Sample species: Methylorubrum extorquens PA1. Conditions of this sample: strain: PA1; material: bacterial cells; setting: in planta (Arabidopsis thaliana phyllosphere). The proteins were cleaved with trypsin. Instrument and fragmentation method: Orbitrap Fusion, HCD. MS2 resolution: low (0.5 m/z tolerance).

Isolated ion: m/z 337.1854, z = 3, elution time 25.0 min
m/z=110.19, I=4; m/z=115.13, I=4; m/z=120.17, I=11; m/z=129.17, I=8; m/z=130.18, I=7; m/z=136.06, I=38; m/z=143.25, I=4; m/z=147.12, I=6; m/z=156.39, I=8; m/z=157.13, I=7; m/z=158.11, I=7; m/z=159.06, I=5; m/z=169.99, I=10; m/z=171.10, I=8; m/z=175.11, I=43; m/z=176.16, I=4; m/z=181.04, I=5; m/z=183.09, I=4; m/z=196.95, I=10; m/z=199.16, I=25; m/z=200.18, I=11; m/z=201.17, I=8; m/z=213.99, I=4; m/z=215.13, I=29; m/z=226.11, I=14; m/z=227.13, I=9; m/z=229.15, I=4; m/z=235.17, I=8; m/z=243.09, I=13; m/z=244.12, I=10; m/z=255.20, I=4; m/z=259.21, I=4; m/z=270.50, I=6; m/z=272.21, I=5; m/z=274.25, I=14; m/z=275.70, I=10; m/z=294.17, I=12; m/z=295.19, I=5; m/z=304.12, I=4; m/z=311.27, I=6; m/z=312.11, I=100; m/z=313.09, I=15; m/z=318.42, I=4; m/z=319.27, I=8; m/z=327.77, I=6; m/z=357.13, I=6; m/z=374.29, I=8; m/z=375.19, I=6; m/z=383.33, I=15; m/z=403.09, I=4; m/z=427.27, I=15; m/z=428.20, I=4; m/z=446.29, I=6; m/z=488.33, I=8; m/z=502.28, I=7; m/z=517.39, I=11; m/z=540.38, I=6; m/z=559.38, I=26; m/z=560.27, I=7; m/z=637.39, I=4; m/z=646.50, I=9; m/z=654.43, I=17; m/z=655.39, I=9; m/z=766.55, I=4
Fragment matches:
175.11  y1
312.11  y2
427.27  y3
540.38  y4
654.43  y5
327.77  y5^2
294.17  y2-H2O
383.33  y6-H2O^2
199.16  a2
110.19  Imm-H
428.20  y3 M+1
655.39  y5 M+1
Proposed sequence: ILENIDHR
How sure: 98%
Competing matches: none in contention
Chemical formula: C43H72N14O14
Theoretical neutral mass: 1008.5352 Da
Mass error: -0.9 ppm
Share of listed intensity explained: 37%
Bonds covered: 5 of 7
Measured neutral mass: 1008.534 Da